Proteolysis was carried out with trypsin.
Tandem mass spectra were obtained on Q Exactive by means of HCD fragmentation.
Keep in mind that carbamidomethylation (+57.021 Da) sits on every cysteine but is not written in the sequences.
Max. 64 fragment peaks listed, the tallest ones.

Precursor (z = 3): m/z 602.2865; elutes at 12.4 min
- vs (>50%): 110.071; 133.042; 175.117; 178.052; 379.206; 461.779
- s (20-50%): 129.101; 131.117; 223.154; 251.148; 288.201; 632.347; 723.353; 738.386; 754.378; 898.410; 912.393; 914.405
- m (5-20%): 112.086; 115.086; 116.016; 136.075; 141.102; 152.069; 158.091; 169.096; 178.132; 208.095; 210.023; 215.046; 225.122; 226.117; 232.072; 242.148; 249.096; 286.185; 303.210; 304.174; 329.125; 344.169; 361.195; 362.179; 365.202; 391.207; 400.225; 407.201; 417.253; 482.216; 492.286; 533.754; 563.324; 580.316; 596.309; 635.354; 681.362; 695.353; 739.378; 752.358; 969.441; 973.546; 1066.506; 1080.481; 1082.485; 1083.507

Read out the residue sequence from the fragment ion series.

Precursor record: m/z 602.2865 | charge 3+ | neutral mass 1803.838 Da.

With water plus a proton (19.018) as the starting point, the y ladder from the C-terminus reads:
y1 175.117: +156.099 = R
y2 303.210: +128.093 = K
y3 417.253: +114.043 = N
y4 580.316: +163.063 = Y
y5 681.362: +101.046 = T
y6 738.386: +57.024 = G
y7 898.410: +160.024 = C(+57.02)
y8 969.441: +71.031 = A
y9 1082.485: +113.044 = P(+15.99)
Delta (MH+ - last y): 722.36 = a gap (residues unknown)

b series | from N-terminus | start H+ (1.007):
b2 242.148: +241.141 = possibly L/I + Q
b3 379.206: +137.058 = H
b4 492.286: +113.080 = L/I
b5 563.324: +71.038 = A
b6 723.353: +160.029 = C(+57.02)

What the steps support is <gap 241.141>HLACP(ox)ACGTYNKR; they leave the rest open. Each L may be isoleucine.

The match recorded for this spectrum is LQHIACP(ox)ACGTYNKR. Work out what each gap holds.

- LQ: calculated 241.143, observed 241.141
The peptide's calculated mass is 1803.851 Da.

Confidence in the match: 90%
Identified fragments:
Imm-H	110.07
Imm-R-NH3	112.09
Imm-C(cam)	133.04
Imm-Y	136.08
y1-NH3	158.09
y1	175.12
b2-NH3	225.12
b2	242.15
y2-NH3	286.19
y2	303.21
b3-H2O	361.20
b6²⁺	362.18
b3	379.21
y3-NH3	400.23
y3	417.25
internal-HIAC	482.22
b4	492.29
b5	563.32
y4	580.32
y5	681.36
b6	723.35
y6	738.39
y7	898.41
y8	969.44
y9	1082.49